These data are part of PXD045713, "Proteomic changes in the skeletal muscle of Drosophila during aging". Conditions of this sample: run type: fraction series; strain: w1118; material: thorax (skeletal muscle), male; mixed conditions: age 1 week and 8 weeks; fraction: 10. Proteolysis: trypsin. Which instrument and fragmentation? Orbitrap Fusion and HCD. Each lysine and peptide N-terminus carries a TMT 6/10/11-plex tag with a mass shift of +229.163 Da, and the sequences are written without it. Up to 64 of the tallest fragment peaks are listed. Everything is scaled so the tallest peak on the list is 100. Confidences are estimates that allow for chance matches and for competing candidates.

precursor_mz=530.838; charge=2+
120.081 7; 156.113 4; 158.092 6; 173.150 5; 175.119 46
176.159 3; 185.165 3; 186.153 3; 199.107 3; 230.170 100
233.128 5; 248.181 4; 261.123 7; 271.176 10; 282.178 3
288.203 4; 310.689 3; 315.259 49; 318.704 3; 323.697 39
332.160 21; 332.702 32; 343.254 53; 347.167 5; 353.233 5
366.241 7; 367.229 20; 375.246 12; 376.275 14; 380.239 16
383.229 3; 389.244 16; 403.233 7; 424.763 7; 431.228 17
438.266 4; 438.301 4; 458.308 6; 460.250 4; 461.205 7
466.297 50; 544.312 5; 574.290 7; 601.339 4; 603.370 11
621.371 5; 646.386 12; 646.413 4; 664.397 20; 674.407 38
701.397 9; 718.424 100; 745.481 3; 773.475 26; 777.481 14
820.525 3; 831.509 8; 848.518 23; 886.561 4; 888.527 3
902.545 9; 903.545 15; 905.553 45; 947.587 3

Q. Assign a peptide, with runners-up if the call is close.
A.
  IPYAVIR (confidence 99%)

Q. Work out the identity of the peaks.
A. {"230.170": "tag ion", "718.424": "y6+", "343.254": "b1+", "315.259": "a1+", "175.119": "y1+", "674.407": "b4+", "773.475": "b5+", "332.160": "int. PYA", "431.228": "int. PYAV", "603.370": "b3+", "271.176": "y2-NH3+", "701.397": "y6-NH3+", "158.092": "y1-NH3+", "458.308": "y4+", "621.371": "y5+", "544.312": "int. PYAVI", "886.561": "b6+", "288.203": "y2+", "646.413": "a4+", "745.481": "a5+"}

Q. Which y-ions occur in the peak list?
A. y1, y2, y4, y5 and y6.

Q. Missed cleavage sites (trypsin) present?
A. The peptide contains none.